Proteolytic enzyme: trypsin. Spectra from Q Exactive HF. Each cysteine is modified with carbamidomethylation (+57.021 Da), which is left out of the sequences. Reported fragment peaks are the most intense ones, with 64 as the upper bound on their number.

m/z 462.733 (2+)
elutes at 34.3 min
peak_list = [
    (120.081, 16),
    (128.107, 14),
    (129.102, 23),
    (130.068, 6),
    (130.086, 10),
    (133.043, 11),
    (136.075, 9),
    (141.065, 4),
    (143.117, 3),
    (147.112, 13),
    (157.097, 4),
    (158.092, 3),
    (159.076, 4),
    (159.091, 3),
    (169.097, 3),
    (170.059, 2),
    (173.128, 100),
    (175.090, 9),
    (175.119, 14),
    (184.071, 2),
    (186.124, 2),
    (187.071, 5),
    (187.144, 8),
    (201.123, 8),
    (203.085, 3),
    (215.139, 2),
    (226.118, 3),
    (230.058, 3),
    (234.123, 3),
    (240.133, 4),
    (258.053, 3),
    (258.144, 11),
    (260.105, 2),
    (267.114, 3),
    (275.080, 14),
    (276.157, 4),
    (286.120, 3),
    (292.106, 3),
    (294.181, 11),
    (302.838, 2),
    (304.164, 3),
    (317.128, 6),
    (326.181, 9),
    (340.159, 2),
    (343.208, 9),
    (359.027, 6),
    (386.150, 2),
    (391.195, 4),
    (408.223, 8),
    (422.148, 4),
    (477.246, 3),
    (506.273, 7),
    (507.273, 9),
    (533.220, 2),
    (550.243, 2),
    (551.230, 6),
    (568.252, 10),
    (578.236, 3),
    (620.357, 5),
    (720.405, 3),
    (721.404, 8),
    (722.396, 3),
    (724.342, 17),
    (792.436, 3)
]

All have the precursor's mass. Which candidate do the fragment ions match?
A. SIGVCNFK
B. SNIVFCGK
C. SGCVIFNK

Select A (SIGVCNFK).

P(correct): 99%
Annotated peaks:
mz,ion
120.081,Imm-F
129.102,y1-H2O
130.086,y1-NH3
133.043,Imm-C(cam)
147.112,y1
157.097,internal GV
173.128,a2
201.123,b2
240.133,b3-H2O
258.144,b3
260.105,internal VC
275.080,internal CN
294.181,y2
317.128,internal GVC
391.195,y3-NH3
408.223,y3
422.148,internal CNF
550.243,y4-H2O
551.230,y4-NH3
568.252,y4
724.342,y6